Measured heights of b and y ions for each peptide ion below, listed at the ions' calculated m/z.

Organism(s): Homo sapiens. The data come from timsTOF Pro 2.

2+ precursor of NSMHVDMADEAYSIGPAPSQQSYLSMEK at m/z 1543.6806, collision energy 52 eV
-----
    (494.23,93) "y4+"
    (569.25,70) "b5+"
    (607.31,100) "y5+"
    (684.28,9) "b6+"
    (815.32,51) "b7+"
    (886.35,63) "b8+"
    (985.47,8) "y8+"
    (1001.38,45) "b9+"
    (1364.52,71) "b12+"
    (1522.72,71) "y14+"
    (1564.64,58) "b14+"
-----

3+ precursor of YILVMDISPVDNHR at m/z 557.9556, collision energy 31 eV
-----
    (277.15,74) "b2+"
    (390.24,46) "b3+"
    (412.70,58) "y7++"
    (426.22,37) "y3+"
    (489.31,55) "b4+"
    (541.25,52) "y4+"
    (592.28,29) "y10++"
    (620.35,36) "b5+"
    (640.32,52) "y5+"
    (698.36,75) "y12++"
    (735.37,33) "b6+"
    (737.37,61) "y6+"
    (754.90,76) "y13++"
    (824.40,100) "y7+"
    (937.48,47) "y8+"
    (1052.51,29) "y9+"
    (1183.55,52) "y10+"
-----

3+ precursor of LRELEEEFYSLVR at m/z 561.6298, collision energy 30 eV
-----
    (385.71,83) "b6++"
    (399.24,100) "b3+"
    (474.30,59) "y4+"
    (637.37,65) "y5+"
    (641.36,46) "b5+"
    (784.44,73) "y6+"
    (899.45,80) "b7+"
    (913.48,87) "y7+"
-----

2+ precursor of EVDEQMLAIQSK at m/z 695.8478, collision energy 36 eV
-----
    (234.14,17) "y2+"
    (344.15,32) "b3+"
    (362.20,100) "y3+"
    (473.19,25) "b4+"
    (475.29,63) "y4+"
    (546.32,97) "y5+"
    (601.25,3) "b5+"
    (659.41,96) "y6+"
    (732.29,49) "b6+"
    (790.45,86) "y7+"
    (845.37,21) "b7+"
    (916.41,20) "b8+"
    (918.51,25) "y8+"
    (1029.49,17) "b9+"
    (1047.55,26) "y9+"
    (1162.58,16) "y10+"
-----

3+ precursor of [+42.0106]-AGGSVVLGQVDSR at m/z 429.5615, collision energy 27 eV
-----
    (377.18,62) "y3+"
    (387.71,100) "y7++"
    (476.25,74) "y4+"
    (513.27,46) "b6+"
    (558.80,75) "y11++"
    (587.31,20) "y12++"
    (626.35,65) "b7+"
-----

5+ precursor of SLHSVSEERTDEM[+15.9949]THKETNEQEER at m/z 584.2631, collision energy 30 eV
-----
    (304.16,100) "y2+"
    (338.18,65) "b3+"
    (433.20,67) "y3+"
    (435.20,91) "b8++"
    (524.28,60) "b5+"
    (561.26,70) "y4+"
    (690.31,79) "y5+"
    (809.85,74) "b14++"
    (905.40,52) "y7+"
-----

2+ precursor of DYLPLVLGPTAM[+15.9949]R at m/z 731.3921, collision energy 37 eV
-----
    (279.10,38) "b2+"
    (392.18,52) "b3+"
    (393.19,8) "y3+"
    (489.23,7) "b4+"
    (591.29,37) "y5+"
    (602.32,34) "b5+"
    (648.31,59) "y6+"
    (701.39,28) "b6+"
    (761.40,100) "y7+"
    (814.47,22) "b7+"
    (860.47,16) "y8+"
    (973.55,18) "y9+"
    (1070.60,24) "y10+"
    (1183.69,42) "y11+"
-----

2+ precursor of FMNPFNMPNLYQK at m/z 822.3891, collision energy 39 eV
-----
    (279.12,100) "b2+"
    (393.16,52) "b3+"
    (438.23,28) "y3+"
    (490.21,52) "b4+"
    (551.32,38) "y4+"
    (637.28,33) "b5+"
    (665.36,27) "y5+"
    (751.32,40) "b6+"
    (762.41,88) "y6+"
    (882.36,30) "b7+"
    (893.45,32) "y7+"
    (1007.50,9) "y8+"
    (1154.57,34) "y9+"
    (1251.62,44) "y10+"
    (1365.66,14) "y11+"
-----

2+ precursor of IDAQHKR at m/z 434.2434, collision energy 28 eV
-----
    (300.16,96) "b3+"
    (303.21,100) "y2+"
    (440.27,67) "y3+"
    (568.33,47) "y4+"
    (639.37,60) "y5+"
    (693.37,86) "b6+"
    (754.40,42) "y6+"
-----

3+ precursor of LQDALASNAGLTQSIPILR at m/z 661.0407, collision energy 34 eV
-----
    (242.15,57) "b2+"
    (357.18,48) "b3+"
    (401.29,41) "y3+"
    (428.21,43) "b4+"
    (464.28,46) "y8++"
    (498.34,100) "y4+"
    (541.30,61) "b5+"
    (611.42,28) "y5+"
    (612.34,58) "b6+"
    (698.46,70) "y6+"
    (699.37,26) "b7+"
    (826.51,55) "y7+"
    (884.45,32) "b9+"
    (927.56,45) "y8+"
    (1040.65,40) "y9+"
    (1054.55,69) "b11+"
    (1097.67,17) "y10+"
    (1155.60,33) "b12+"
    (1168.70,23) "y11+"
-----

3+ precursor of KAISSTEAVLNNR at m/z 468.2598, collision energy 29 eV
-----
    (289.16,40) "y2+"
    (294.67,88) "b6++"
    (313.22,44) "b3+"
    (400.26,23) "b4+"
    (403.20,59) "y3+"
    (487.29,36) "b5+"
    (516.29,100) "y4+"
    (588.34,28) "b6+"
    (615.36,37) "y5+"
    (686.39,55) "y6+"
    (717.38,68) "b7+"
    (788.41,50) "b8+"
    (815.44,24) "y7+"
    (887.48,30) "b9+"
    (916.48,19) "y8+"
    (1090.55,21) "y10+"
-----